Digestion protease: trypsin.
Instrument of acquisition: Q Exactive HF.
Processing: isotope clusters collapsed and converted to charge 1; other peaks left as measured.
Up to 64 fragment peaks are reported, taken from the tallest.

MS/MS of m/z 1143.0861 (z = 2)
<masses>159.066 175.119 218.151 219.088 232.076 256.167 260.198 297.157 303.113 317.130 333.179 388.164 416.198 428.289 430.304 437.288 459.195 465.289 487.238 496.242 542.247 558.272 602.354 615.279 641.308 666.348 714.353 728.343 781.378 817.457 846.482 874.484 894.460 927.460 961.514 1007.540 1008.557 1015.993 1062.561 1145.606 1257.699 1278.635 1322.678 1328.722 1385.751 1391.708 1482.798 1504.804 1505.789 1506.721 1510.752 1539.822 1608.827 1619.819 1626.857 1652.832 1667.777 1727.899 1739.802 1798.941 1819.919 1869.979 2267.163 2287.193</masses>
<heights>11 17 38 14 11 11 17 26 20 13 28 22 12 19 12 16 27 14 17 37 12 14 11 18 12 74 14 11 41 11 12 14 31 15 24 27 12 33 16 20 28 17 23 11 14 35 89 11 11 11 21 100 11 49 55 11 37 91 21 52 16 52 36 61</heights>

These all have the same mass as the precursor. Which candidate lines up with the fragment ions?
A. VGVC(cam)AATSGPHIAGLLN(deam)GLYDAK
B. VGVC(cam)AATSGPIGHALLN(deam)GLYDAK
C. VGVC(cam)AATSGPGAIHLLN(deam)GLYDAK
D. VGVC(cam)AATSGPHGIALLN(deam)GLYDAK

C fits best. Matching b and y ions: 22 for A, 22 for B, 24 for C and 22 for D.

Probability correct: 99%
Annotation:
1539.822: y15
1727.899: y17
1482.798: y14
666.348: y6
1626.857: y16
1798.941: y18
1869.979: y19
1619.819: b17
781.378: y7
218.151: y2
496.242: y4
1391.708: b15
894.460: y8
333.179: y3
1257.699: y11
1007.540: y9
388.164: int. GVC(cam)A
303.113: int. C(cam)AA
1278.635: b14
487.238: b5
558.272: b6
1385.751: y13
317.130: int. GVC(cam)
416.198: b4
641.308: b7-H2O
1504.804: b16
1328.722: y12
232.076: int. C(cam)A
256.167: b3
1608.827: y16-H2O
728.343: b8-H2O